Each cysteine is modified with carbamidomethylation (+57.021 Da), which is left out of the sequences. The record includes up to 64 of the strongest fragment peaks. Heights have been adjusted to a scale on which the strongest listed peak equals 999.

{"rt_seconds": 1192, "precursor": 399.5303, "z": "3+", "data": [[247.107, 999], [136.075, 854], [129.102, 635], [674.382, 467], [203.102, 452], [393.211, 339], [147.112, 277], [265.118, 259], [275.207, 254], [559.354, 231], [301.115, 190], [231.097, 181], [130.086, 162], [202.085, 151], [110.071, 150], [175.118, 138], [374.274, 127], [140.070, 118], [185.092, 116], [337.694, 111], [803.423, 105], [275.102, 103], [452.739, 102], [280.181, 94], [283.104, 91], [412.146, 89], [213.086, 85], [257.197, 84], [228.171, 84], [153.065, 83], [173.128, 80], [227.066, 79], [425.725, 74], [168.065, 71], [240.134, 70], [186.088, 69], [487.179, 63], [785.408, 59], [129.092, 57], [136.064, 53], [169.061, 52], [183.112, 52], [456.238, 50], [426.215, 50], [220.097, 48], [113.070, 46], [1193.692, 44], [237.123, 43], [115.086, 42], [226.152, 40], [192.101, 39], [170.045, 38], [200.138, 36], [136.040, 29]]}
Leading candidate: EYTEDGQVKK (99%)
Mass error: -2.5 ppm; Bond coverage: 7 of 9; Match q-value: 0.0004; From protein: Transmembrane protein 43 (TMEM43, Q9BTV4); Residues: 132-141; Measured neutral mass: 1195.569 Da
Peak labels: y1 (147.112), y2 (275.207), y3 (374.274), y5 (559.354), y5^2 (280.181), y6 (674.382), y6^2 (337.694), y7 (803.423), y8^2 (452.739), y1-H2O (129.102), y1-NH3 (130.086), y2-H2O (257.197), y7-H2O (785.408), y7-H2O^2 (393.211), b2-H2O (275.102), a2 (265.118), int GQ (186.088), int TE-CO (203.102), int TE-H2O (213.086), int VK (228.171), int TE (231.097), int DGQ (301.115), imm. Y (136.075)

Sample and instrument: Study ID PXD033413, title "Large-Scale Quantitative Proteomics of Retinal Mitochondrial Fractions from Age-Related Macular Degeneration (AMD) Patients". The material is from Homo sapiens. The proteins were cleaved with trypsin. The experiment used Orbitrap Fusion Lumos as its mass spectrometer.